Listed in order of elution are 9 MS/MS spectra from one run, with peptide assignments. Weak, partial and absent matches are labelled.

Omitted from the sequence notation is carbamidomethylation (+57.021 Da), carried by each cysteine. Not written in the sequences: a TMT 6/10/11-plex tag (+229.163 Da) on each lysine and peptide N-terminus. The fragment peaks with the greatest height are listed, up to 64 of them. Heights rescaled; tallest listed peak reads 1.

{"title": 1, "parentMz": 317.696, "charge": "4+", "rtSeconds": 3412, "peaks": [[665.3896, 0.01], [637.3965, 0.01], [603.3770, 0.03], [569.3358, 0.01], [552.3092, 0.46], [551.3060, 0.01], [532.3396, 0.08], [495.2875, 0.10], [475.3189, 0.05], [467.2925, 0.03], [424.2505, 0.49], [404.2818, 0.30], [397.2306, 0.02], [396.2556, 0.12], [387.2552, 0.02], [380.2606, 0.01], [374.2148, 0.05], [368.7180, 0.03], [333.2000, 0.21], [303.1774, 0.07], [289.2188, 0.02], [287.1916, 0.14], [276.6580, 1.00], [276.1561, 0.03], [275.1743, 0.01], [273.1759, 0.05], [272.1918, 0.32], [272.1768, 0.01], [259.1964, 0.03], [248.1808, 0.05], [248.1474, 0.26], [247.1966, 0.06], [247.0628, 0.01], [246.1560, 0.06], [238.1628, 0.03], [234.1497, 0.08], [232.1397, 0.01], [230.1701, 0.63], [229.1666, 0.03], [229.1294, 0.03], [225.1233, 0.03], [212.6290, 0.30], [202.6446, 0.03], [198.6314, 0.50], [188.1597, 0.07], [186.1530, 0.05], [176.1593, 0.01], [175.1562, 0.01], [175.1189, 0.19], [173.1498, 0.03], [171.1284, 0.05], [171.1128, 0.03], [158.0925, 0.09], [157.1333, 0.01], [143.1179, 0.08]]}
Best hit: not identified

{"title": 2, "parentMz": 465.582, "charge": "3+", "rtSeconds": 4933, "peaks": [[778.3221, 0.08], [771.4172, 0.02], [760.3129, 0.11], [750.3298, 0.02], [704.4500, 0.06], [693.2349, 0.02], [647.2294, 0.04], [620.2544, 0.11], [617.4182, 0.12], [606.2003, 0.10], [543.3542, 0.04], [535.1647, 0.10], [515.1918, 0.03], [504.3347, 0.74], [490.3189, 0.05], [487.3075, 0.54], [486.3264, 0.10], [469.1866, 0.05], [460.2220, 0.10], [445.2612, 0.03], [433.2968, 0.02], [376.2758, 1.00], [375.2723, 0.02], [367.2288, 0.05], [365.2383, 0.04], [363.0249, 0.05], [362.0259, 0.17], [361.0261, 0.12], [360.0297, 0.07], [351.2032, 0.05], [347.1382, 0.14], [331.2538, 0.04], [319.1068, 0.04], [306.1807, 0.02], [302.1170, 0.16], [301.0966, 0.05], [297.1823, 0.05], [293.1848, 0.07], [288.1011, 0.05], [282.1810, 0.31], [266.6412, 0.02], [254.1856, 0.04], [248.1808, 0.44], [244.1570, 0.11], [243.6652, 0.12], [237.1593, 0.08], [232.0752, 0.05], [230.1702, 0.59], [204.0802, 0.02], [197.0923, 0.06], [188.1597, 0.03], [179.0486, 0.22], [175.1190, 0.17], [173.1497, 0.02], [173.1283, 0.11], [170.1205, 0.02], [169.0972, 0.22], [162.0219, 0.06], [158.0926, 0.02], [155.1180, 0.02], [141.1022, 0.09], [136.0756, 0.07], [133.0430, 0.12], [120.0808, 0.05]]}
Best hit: not identified

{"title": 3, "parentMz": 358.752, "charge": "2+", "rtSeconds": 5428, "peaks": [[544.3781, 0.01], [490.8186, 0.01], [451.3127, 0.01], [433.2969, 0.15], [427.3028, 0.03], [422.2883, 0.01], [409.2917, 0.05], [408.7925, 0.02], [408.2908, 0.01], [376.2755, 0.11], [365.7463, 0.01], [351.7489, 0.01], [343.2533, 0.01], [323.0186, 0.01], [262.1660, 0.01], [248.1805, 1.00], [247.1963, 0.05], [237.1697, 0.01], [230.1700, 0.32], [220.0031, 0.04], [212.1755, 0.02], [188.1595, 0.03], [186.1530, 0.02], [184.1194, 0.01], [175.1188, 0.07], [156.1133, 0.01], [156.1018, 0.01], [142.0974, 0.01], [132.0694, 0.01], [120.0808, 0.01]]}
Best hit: not identified

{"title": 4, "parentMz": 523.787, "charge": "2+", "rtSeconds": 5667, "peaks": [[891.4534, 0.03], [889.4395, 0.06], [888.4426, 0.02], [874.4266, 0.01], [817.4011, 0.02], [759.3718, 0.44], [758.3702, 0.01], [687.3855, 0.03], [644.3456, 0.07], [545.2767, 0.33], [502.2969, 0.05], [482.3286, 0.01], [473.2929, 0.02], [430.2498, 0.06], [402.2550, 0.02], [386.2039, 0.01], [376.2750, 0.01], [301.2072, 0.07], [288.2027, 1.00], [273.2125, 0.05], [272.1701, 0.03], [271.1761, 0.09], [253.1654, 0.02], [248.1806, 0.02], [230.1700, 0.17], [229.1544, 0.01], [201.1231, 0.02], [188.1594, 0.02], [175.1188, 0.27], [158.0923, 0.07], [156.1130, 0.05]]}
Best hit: ALDDDIR
Confidence: 0.50
Not ruled out: none close
Peak identities: y1-NH3 = 158.09 | y1 = 175.12 | whole tag = 230.17 | y2-NH3 = 271.18 | a1 = 273.21 | y2 = 288.20 | b1 = 301.21 | y3-NH3 = 386.20 | b4 = 644.35 | b5 = 759.37

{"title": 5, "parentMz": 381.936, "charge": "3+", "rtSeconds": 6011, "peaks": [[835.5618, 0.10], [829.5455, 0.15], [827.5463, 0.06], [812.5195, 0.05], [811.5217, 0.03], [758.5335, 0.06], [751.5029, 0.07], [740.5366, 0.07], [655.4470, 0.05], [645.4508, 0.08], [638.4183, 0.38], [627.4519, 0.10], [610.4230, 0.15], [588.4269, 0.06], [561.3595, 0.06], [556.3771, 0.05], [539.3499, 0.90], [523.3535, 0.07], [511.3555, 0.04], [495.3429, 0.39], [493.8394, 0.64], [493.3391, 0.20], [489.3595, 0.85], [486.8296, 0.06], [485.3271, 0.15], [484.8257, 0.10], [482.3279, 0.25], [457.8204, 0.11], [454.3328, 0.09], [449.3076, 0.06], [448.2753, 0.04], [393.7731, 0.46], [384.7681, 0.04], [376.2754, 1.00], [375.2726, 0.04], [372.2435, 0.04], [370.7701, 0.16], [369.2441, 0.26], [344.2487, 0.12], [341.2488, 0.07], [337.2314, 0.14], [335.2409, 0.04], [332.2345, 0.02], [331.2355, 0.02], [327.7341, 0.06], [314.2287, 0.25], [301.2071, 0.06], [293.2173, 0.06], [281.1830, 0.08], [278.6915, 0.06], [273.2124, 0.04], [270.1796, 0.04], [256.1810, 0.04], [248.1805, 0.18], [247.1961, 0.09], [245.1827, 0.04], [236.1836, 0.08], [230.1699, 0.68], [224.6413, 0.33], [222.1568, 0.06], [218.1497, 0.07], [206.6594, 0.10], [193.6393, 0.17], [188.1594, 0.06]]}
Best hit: AALAVLK
Confidence: 0.50
Not ruled out: none close
Peak identities: whole tag = 230.17 | y2++ = 245.18 | a1 = 273.21 | b1 = 301.21 | a2 = 344.25 | b2 = 372.24 | y1 = 376.28 | b3 = 485.33 | y2 = 489.36 | y3 = 588.43

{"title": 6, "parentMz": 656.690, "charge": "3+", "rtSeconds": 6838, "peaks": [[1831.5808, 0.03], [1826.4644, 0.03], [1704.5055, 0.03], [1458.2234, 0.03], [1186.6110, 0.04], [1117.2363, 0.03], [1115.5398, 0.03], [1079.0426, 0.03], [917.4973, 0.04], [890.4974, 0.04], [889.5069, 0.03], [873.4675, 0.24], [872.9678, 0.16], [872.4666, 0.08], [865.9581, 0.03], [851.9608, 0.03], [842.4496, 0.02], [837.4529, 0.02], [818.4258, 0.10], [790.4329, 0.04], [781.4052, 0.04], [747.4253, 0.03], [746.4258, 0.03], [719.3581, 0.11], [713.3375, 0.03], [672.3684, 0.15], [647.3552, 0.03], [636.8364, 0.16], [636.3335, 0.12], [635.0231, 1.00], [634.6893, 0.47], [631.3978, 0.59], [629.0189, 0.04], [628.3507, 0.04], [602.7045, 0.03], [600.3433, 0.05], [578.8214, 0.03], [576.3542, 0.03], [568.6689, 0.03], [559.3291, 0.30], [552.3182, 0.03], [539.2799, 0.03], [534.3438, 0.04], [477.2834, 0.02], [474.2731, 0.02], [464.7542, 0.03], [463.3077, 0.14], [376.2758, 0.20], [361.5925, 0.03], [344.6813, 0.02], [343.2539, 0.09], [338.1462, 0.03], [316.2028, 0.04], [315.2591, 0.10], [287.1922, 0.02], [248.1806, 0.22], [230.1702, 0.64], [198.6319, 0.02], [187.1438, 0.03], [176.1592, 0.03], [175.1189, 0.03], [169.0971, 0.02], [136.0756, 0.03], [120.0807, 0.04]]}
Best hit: not identified

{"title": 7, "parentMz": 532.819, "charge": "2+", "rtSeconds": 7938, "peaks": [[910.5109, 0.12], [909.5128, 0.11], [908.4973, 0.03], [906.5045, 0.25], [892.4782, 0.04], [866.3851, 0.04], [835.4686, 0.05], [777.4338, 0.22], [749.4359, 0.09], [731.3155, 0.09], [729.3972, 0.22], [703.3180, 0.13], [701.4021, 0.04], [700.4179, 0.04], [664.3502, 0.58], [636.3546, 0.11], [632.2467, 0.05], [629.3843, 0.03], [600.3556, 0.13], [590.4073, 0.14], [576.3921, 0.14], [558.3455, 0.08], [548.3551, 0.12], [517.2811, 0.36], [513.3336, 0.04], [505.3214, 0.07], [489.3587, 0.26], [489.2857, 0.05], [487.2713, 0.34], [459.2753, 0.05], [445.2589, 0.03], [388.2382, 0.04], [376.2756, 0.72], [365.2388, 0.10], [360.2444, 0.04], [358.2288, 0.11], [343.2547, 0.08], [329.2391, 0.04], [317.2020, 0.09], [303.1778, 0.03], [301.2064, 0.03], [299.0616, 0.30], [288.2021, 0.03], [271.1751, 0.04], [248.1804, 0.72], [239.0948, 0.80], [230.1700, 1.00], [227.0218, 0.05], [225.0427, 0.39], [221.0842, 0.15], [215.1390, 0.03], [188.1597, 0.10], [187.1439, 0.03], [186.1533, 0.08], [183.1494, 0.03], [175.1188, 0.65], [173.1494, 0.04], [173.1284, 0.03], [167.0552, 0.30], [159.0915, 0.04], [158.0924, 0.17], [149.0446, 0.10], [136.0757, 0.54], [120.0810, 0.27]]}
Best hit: SAEFLLR
Confidence: 0.75
Not ruled out: none close
Peak identities: imm F = 120.08 | y1-NH3 = 158.09 | y1 = 175.12 | whole tag = 230.17 | y2-NH3 = 271.18 | y2 = 288.20 | b1 = 317.20 | a2 = 360.24 | b2 = 388.24 | a3 = 489.29 | b3 = 517.28 | y4 = 548.36 | a4 = 636.35 | b4 = 664.35 | a5 = 749.44 | b5 = 777.43

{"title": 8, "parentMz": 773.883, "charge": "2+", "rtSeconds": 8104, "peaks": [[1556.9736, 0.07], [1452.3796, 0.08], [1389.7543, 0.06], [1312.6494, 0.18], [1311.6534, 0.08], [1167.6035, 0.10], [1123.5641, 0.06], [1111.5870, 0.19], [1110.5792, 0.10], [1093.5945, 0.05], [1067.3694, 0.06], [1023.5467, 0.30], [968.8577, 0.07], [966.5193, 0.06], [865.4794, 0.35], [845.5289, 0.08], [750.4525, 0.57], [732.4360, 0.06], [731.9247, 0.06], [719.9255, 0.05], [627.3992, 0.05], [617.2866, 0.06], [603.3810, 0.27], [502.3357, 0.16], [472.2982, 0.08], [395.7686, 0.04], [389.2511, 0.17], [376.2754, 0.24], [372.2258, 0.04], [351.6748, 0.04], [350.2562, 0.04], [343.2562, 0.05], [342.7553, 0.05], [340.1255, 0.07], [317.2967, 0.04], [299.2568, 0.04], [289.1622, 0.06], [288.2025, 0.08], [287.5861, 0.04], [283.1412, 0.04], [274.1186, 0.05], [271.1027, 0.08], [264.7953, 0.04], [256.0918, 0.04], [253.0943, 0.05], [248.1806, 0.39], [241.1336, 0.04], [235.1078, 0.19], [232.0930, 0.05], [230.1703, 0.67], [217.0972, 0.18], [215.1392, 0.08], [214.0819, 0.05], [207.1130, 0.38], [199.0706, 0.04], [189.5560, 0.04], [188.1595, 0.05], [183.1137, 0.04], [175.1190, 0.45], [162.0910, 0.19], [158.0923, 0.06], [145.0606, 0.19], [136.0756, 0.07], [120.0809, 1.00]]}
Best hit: no reliable match

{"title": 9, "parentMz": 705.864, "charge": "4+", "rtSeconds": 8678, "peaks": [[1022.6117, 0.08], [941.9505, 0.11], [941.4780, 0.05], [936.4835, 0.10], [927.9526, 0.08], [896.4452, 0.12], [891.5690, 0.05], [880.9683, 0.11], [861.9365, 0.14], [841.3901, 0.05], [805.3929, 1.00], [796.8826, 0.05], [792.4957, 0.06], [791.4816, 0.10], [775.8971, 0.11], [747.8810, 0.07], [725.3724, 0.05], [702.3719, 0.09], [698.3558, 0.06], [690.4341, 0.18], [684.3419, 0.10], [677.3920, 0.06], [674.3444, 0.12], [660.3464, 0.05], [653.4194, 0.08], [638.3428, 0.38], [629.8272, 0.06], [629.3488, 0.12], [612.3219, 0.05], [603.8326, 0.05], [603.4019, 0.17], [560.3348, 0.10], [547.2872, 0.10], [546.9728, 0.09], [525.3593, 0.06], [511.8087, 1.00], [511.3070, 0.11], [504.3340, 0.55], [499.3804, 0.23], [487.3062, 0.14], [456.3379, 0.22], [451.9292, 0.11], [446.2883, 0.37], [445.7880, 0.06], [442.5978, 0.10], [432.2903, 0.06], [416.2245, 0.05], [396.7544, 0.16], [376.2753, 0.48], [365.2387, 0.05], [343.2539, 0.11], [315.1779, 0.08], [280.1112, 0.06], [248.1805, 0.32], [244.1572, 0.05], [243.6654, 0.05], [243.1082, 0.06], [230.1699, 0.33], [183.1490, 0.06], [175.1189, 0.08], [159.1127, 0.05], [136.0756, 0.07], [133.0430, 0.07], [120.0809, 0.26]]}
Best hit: GGQALRDAGYEFDICFTSVQK
Confidence: 0.99
Not ruled out: none close
PTMs: only the fixed ones
Intensity explained: 41%
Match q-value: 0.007
Peak identities: imm F = 120.08 | imm C(cam) = 133.04 | imm Y = 136.08 | whole tag = 230.17 | y2-NH3++ = 244.16 | y1 = 376.28 | y2-NH3 = 487.31 | y2 = 504.33 | y3 = 603.40 | b11++ = 674.34 | y4 = 690.43 | b12++ = 747.88 | y5 = 791.48 | b13-NH3++ = 796.88 | b13++ = 805.39 | b14++ = 861.94 | b15++ = 941.95

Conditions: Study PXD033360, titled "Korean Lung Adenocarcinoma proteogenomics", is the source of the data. organism=Homo sapiens. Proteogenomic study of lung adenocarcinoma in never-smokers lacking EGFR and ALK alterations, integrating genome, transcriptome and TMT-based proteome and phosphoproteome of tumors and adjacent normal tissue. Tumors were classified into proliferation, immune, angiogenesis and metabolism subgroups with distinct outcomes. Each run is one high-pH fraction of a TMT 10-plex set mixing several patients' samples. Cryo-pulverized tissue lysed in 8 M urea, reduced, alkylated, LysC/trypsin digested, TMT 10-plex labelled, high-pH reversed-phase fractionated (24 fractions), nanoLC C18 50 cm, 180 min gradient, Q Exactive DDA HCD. Experimental condition: material: lung tissue; clinical group: never-smoker lung adenocarcinoma without EGFR or ALK alteration; extract: tryptic peptides, high-pH reversed-phase fraction, global proteome; fraction: 3. Digestion of the proteins employed trypsin. MS instrument: Q Exactive | fragmentation: HCD.